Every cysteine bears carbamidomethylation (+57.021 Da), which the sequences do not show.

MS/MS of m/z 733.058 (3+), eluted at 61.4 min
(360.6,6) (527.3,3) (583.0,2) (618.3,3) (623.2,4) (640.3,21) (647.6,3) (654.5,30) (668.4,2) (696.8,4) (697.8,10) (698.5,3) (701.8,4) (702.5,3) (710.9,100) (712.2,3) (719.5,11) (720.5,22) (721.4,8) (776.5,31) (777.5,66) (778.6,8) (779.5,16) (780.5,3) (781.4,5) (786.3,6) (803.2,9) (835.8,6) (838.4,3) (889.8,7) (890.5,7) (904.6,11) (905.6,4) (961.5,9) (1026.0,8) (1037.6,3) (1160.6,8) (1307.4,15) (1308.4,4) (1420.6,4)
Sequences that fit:
- LANDLLYTGAQFLGPYALQ[Deamidated]K (prob. 75%)
Assigned peaks: 360.6 (y6++), 527.3 (b5+), 640.3 (b6+), 647.6 (y12++), 654.5 (b12++), 697.8 (y13++), 701.8 (b13-H2O++), 710.9 (b13++), 720.5 (y6+), 721.4 (y6+ isotope), 777.5 (y7+), 778.6 (y7+ isotope), 779.5 (y14++), 786.3 (b7-NH3+), 803.2 (b7+), 835.8 (y15++), 890.5 (y8+), 904.6 (b8+), 905.6 (b8+ isotope), 961.5 (b9+ or b18++), 1026.0 (b19++), 1037.6 (y9+), 1160.6 (b11+), 1307.4 (b12+), 1308.4 (b12+ isotope), 1420.6 (b13+)

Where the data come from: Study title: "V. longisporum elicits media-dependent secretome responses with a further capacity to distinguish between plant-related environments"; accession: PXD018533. Sample: Verticillium longisporum. Experimental condition: strain: Vl43; material: culture supernatant (exoproteome); medium: simulated xylem medium; time: 4 days in test medium after 4 days pre-culture. Proteolysis was carried out with trypsin. Recorded with CID fragmentation (instrument: LTQ Orbitrap Velos). Low-resolution MS/MS; allow 0.5 m/z on fragment masses.